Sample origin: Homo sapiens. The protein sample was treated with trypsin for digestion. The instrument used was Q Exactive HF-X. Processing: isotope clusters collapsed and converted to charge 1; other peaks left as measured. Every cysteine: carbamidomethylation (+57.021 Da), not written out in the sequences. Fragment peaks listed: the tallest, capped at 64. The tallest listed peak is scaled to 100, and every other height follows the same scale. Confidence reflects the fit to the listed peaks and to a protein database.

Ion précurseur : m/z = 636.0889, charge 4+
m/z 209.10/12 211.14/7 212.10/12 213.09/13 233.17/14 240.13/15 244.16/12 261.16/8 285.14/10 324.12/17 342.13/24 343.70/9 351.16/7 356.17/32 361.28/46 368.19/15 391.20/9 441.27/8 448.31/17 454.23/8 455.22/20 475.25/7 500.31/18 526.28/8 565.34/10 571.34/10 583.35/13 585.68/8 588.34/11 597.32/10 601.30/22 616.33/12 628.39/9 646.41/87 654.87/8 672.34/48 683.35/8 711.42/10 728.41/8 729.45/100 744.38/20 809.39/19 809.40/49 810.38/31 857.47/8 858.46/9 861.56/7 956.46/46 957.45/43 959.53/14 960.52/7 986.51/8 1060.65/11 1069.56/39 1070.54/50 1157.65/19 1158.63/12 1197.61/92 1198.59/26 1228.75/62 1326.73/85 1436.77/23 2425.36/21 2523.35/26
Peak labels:
internal-AH 209.10
internal-PL 211.14
b2-18 212.10
b2-17 213.09
internal-LF-28 233.17
internal-PAA 240.13
internal-LF 261.16
internal-HF 285.14
b3-17 342.13
internal-FAH 356.17
y3 361.28
internal-QPAA 368.19
y4 448.31
b4-18 454.23
b4-17 455.22
internal-PAAQK[Label:2H(4)] 500.31
internal-HFIQ 526.28
b5-18 601.30
y6-18 628.39
y6 646.41
y12-18^2+ 654.87
b6-18 672.34
b12-18^2+ 683.35
y19^3+ 728.41
y7-98 729.45
b7-18 809.40
b7-17 810.38
y8-98 861.56
b8-18 956.46
b8-17 957.45
y8 959.53
y10-98 1060.65
b9-18 1069.56
b9-17 1070.54
y10 1158.63
b10-18 1197.61
b10-17 1198.59
y12-98 1228.75
y12 1326.73
y13-18 1436.77
Candidate peptides:
1) QTELFAHFIQPAAQK[Label:2H(4)]T[Phospho]PTSPLK[Label:2H(4)] | 90%
Calculated monoisotopic mass: 2540.3280 Da
Precursor mass error: -0.6 ppm
Share of listed intensity explained: 80%
Cleavages seen: 7 of 21
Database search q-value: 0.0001
From protein: SWI/SNF-related matrix-associated actin-dependent regulator of chromatin subfamily A member 5 (SMARCA5, O60264)
Precursor neutral mass: 2540.326 Da